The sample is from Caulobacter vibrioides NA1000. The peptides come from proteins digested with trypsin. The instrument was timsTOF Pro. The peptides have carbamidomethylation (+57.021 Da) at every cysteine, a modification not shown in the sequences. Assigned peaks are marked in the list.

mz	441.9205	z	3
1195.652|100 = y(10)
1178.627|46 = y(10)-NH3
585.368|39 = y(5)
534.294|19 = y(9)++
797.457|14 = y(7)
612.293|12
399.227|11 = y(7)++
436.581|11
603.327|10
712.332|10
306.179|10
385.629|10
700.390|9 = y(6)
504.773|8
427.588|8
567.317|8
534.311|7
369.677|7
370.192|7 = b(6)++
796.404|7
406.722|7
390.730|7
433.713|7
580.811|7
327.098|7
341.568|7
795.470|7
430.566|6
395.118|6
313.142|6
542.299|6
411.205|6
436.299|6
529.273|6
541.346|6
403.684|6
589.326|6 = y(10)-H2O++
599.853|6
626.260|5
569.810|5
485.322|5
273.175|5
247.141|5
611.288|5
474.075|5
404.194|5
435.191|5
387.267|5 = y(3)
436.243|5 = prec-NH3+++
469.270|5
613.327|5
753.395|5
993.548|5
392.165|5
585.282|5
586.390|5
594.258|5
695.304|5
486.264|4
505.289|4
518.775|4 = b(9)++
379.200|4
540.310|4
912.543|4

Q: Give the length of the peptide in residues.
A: Length: 11 residues.

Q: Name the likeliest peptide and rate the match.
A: KQNRPDTPVLR
Chance of being right: 99%
Also possible: nothing close

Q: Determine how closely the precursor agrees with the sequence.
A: Using the theoretical m/z of 441.9212, one obtains an error of -1.7 ppm.

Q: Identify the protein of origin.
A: Lipoyl synthase (lipA, B8GW82), residues 23 to 33.